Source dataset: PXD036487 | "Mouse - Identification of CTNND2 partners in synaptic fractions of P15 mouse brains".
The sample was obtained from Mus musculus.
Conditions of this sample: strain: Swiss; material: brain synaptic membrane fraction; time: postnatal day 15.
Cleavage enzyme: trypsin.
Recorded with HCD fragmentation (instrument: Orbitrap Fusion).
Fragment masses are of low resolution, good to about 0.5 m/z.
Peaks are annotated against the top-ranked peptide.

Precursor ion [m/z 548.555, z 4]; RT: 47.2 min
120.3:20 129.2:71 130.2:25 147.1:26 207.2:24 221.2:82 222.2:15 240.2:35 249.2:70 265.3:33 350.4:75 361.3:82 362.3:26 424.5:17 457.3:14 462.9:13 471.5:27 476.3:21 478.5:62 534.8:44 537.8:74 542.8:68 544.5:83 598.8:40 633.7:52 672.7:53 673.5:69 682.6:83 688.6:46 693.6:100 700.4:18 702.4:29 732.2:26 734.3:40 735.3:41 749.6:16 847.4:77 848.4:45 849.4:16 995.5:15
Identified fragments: y1 at 147.1, y6 at 735.3, y8 at 995.5, y12²⁺ at 732.2, b4²⁺ at 265.3, b8²⁺ at 478.5, b9²⁺ at 534.8, b10²⁺ at 598.8, b11²⁺ at 672.7, b16³⁺ at 633.7, b17³⁺ at 682.6, imm(F) at 120.3
Best match: TRRDVTPEIQFLSRPTFK [99%]
Elemental formula: C98H159N29O28
Cleavages seen: 9 of 17
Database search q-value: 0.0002
Source protein: Cadherin-7 (Cdh7, Q8BM92)
Residues: 682-699
Protein's organism: Mus musculus
Stretches of unproven order: T1-D4, V5-T6, P7-E8, S13-T16